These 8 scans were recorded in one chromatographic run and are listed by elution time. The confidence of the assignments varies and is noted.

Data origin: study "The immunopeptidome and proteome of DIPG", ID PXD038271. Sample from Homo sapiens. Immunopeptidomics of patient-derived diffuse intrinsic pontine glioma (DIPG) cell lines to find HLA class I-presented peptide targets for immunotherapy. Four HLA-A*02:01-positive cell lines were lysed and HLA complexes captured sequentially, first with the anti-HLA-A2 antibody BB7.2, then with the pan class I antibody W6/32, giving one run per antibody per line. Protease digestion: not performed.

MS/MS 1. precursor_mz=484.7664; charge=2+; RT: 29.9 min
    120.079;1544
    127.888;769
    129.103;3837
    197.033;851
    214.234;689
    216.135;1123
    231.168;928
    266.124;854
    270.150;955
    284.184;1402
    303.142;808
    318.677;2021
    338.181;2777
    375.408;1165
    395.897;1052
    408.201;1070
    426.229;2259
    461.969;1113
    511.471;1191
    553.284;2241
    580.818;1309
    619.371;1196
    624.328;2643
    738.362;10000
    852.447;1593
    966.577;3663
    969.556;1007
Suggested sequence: unknown

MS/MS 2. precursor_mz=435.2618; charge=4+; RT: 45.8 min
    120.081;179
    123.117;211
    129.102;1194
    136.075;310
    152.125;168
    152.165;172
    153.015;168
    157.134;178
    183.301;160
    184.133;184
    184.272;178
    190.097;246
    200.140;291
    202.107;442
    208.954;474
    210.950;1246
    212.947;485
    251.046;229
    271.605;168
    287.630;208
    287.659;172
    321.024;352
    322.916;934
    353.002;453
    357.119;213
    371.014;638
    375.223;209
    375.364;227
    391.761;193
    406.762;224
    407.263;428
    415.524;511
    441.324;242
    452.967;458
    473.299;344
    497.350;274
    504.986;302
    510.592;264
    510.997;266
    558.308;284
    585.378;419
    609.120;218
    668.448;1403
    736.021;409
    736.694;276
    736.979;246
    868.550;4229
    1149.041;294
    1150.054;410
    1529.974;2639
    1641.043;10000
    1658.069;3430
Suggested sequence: not identified

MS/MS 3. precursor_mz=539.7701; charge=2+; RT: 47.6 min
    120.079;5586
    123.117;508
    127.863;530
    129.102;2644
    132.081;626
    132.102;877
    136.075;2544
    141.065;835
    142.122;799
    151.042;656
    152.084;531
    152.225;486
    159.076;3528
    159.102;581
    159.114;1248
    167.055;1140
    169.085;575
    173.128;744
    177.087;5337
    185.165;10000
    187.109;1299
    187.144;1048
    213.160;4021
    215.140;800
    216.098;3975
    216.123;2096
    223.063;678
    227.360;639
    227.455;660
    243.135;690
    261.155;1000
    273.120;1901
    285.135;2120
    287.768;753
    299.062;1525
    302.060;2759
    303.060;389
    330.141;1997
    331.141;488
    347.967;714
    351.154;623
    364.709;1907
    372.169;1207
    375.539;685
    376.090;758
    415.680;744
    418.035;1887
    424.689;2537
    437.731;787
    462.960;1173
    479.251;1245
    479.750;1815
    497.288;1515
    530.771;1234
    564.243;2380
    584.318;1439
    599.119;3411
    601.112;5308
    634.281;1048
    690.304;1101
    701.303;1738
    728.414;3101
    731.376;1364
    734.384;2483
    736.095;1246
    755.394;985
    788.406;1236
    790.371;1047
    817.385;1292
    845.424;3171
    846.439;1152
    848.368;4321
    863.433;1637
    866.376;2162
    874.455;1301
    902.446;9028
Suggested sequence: LVFHSFGGGTG
Probability correct: 95%
Error: +1.2 ppm; Explained intensity: 52%; Bonds covered: 7 of 10
Assigned peaks: 177.087: y2, 866.376: y9, 213.160: b2, 497.288: b4, 584.318: b5, 731.376: b6, 788.406: b7, 845.424: b8, 902.446: b9, 159.076: y2-H2O, 216.098: y3-H2O, 273.120: y4-H2O, 330.141: y5-H2O, 564.243: y7-H2O, 701.303: y8-H2O, 351.154: y8-H2O++, 848.368: y9-H2O, 424.689: y9-H2O++, 185.165: a2, 874.455: a9, 530.771: precursor-H2O++, 285.135: int FH, 120.079: immonium F

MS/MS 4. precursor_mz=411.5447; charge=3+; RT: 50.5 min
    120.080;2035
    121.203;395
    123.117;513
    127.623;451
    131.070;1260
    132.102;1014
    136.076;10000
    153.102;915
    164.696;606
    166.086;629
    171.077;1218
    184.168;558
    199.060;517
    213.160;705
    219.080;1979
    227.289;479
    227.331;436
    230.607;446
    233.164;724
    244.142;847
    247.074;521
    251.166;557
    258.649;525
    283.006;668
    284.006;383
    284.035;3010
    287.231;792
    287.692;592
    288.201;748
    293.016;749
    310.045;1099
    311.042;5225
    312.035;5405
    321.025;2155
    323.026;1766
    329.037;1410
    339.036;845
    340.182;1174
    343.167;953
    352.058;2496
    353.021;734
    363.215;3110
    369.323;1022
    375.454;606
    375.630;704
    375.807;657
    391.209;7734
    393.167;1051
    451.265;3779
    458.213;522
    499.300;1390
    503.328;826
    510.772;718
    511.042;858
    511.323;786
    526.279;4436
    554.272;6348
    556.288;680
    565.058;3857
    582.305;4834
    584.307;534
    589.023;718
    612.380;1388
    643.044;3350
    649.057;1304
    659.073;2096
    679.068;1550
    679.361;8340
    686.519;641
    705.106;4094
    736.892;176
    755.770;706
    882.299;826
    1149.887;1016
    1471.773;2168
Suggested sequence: RSFYPMLRY
Probability correct: 95%
Error: -4.0 ppm; Explained intensity: 40%; Bonds covered: 6 of 8; Species: Homo sapiens
Assigned peaks: 451.265: y3, 582.305: y4, 679.361: y5, 340.182: y5++, 244.142: b2, 391.209: b3, 554.272: b4, 526.279: b8++, 363.215: a3, 120.080: immonium F, 136.076: immonium Y

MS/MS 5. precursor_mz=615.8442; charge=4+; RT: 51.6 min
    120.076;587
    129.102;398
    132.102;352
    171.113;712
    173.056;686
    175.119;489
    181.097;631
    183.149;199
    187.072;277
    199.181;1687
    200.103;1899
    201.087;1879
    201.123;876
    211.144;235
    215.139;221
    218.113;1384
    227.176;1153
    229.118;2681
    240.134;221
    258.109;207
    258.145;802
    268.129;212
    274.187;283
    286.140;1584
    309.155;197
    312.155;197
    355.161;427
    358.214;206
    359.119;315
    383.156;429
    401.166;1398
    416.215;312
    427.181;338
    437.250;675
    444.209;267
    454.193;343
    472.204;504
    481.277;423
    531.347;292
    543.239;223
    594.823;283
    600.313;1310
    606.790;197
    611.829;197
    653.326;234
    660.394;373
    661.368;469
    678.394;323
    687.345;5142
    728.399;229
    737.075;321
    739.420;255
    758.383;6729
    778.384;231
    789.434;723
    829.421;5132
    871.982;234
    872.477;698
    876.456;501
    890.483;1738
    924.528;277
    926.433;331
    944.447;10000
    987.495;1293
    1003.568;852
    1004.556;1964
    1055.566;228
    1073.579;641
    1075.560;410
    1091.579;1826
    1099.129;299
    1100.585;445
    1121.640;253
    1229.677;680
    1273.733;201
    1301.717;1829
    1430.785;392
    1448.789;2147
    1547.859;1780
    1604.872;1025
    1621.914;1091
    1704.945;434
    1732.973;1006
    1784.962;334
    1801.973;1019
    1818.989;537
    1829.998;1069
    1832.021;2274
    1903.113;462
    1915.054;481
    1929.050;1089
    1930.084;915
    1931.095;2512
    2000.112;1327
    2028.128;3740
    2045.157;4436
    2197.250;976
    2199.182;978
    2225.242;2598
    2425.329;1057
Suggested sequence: ILYDRNTKSPLFVGKVVNPTQA
Probability correct: 99%
Error: -2.4 ppm; Explained intensity: 41%; Bonds covered: 14 of 21; Species: Bos taurus
Assigned peaks: 218.113: y2, 416.215: y4, 728.399: y7, 227.176: b2, 661.368: b5, 876.456: b7, 1004.556: b8, 1091.579: b9, 594.823: b10++, 1301.717: b11, 1448.789: b12, 1547.859: b13, 1604.872: b14, 1732.973: b15, 1931.095: b17, 2045.157: b18, 200.103: y2-H2O, 201.087: y2-NH3, 758.383: b6-NH3, 1073.579: b9-H2O, 1430.785: b12-H2O, 2028.128: b18-NH3, 2225.242: b20-H2O, 199.181: a2, 1273.733: a11, 1903.113: a17, 183.149: int PL-CO, 211.144: int PL, 358.214: int PLF

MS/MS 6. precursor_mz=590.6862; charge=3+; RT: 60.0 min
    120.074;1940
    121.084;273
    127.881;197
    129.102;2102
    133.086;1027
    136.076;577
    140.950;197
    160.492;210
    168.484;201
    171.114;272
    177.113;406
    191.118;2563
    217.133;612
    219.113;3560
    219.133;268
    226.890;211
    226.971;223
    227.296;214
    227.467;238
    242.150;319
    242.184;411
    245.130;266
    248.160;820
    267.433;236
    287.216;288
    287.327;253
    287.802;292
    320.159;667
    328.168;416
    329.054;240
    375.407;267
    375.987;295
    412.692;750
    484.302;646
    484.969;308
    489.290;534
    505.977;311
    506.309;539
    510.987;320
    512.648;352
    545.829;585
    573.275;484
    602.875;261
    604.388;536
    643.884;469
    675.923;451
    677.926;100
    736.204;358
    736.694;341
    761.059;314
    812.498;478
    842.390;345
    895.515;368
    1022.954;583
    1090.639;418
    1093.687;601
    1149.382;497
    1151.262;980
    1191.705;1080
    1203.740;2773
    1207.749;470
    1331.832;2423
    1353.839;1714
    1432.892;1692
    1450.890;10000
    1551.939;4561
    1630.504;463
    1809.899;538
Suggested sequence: unidentified

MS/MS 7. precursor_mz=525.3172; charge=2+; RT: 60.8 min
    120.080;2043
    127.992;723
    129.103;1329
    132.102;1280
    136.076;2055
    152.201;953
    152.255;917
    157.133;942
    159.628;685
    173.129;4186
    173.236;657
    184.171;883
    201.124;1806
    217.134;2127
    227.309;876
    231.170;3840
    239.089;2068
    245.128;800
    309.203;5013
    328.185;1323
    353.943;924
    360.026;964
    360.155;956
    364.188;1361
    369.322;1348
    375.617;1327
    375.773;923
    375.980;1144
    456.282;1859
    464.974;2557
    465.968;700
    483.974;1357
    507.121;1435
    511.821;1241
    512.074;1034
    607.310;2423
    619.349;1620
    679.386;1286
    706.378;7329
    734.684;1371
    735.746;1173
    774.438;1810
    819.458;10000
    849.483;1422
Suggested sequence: SLYKDVILV
Probability correct: 80%
Assigned peaks: 231.170: y2, 201.124: b2, 364.188: b3, 607.310: b5, 706.378: b6, 819.458: b7, 173.129: a2, 328.185: int DVI, 456.282: int KDVI, 136.076: immonium Y

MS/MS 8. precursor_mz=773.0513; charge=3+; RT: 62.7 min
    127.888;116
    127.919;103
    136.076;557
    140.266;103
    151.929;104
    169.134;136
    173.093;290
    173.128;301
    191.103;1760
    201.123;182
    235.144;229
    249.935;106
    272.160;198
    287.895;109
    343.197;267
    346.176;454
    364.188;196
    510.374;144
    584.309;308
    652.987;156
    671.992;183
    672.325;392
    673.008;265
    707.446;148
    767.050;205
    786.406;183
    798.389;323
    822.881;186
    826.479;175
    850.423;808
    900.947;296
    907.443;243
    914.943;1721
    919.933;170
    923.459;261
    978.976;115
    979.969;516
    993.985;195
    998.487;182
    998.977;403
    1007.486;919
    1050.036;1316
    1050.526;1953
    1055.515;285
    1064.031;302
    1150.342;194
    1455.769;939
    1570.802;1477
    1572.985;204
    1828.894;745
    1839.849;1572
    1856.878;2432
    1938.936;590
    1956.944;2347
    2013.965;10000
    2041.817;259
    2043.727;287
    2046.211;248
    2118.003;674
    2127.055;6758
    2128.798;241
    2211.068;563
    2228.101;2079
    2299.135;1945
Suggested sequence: [Acetyl]-MEKLRRVLSGQDDEEQGLTA
Probability correct: 90%
Error: -2.5 ppm; Explained intensity: 65%; Bonds covered: 8 of 19; Species: Homo sapiens
Assigned peaks: 191.103: y2, 1455.769: b12, 1570.802: b13, 850.423: b14++, 1828.894: b15, 914.943: b15++, 1956.944: b16, 978.976: b16++, 2013.965: b17, 1007.486: b17++, 2127.055: b18, 1064.031: b18++, 2228.101: b19, 173.093: y2-H2O, 343.197: y4-H2O, 1938.936: b16-H2O, 998.487: b17-H2O++, 998.977: b17-NH3++, 1055.515: b18-NH3++, 2211.068: b19-NH3, 767.050: precursor-H2O+++, 173.128: int LS-CO, 201.123: int LS, 272.160: int GLT